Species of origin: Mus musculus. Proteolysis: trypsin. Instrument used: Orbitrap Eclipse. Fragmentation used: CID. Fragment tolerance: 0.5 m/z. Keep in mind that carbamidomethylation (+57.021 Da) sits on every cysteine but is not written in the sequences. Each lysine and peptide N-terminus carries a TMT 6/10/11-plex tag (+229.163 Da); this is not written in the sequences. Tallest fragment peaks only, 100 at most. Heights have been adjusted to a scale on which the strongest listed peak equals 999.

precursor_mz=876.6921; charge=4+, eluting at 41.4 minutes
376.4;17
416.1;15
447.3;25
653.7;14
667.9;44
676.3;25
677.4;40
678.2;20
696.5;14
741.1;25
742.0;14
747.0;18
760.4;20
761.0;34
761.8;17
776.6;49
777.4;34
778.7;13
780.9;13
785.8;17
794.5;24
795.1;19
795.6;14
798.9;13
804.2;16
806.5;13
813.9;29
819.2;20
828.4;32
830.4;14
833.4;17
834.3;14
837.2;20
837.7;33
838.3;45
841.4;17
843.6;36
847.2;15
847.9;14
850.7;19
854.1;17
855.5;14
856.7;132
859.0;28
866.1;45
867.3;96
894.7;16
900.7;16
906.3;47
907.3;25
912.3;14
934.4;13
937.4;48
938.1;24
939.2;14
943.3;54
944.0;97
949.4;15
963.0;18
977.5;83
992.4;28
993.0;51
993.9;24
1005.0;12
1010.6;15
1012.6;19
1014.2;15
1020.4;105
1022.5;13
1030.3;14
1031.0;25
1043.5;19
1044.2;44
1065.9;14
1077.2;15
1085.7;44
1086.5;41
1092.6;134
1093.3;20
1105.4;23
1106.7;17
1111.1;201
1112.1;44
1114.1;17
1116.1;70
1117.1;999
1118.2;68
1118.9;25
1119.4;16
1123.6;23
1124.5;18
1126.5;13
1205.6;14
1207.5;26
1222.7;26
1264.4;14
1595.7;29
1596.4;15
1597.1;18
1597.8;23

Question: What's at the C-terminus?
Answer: Lysine (K)

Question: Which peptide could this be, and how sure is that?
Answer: GEMETEAKGESESEAKGEMETEAK
Estimated confidence: confident

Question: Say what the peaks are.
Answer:
- y2, 447.3
- b8^2, 667.9
- b4, 676.3
- y4, 677.4
- y4 iso1, 678.2
- b10^2, 761.0
- y10^2, 776.6
- b18^3, 856.7
- b6, 906.3
- b6 iso1, 907.3
- y6, 937.4
- y14^2, 992.4
- y16^2, 1085.7
- y8, 1123.6
- y8 iso1, 1124.5